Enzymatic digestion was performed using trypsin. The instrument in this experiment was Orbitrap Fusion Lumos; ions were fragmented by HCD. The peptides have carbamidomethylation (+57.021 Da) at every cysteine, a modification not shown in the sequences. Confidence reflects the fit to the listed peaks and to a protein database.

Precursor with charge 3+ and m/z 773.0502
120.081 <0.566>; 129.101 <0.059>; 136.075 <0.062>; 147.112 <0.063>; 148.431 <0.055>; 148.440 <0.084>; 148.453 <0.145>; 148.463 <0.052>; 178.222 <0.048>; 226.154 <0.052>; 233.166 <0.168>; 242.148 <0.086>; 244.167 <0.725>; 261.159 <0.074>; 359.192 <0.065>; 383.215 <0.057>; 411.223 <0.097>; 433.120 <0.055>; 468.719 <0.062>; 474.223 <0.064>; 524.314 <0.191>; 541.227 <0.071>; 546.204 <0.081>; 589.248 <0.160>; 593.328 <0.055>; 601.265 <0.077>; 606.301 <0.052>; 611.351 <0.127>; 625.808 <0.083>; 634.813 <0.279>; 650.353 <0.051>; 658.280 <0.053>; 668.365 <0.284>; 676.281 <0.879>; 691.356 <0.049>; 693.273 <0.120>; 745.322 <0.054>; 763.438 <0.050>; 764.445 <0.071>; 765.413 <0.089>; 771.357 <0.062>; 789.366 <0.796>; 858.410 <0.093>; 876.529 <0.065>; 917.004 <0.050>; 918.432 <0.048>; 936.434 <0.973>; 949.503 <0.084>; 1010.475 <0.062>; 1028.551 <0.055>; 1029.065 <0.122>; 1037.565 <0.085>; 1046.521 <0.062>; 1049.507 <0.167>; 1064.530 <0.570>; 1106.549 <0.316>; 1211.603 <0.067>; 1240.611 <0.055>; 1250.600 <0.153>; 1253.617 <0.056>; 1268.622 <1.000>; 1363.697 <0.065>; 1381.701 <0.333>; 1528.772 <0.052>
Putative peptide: IPEALSGPPSDFGLFLSDDDPK
How sure: moderate
Alternative assignments: PIEALSGPPSDFGLFLSDDDPK [very low]
The order of two neighbouring residues is in doubt.
Assigned peaks (top candidate): 147.11 -> y1, 244.17 -> y2, 359.19 -> y3, 474.22 -> y4, 589.25 -> y5, 676.28 -> y6, 789.37 -> y7, 936.43 -> y8, 468.72 -> y8 2+, 1049.51 -> y9, 1106.55 -> y10, 1253.62 -> y11, 411.22 -> b4, 524.31 -> b5, 611.35 -> b6, 668.37 -> b7, 765.41 -> b8, 949.50 -> b10, 1064.53 -> b11, 1211.60 -> b12, 1268.62 -> b13, 1381.70 -> b14, 1528.77 -> b15, 129.10 -> y1-H2O, 226.15 -> y2-H2O, 658.28 -> y6-H2O, 771.36 -> y7-H2O, 918.43 -> y8-H2O, 593.33 -> b6-H2O, 650.35 -> b7-H2O, 1046.52 -> b11-H2O, 1250.60 -> b13-H2O, 1363.70 -> b14-H2O, 233.17 -> int LF-CO, 261.16 -> int LF, 433.12 -> int SDDD, 601.27 -> int PPSDFG, 120.08 -> imm. F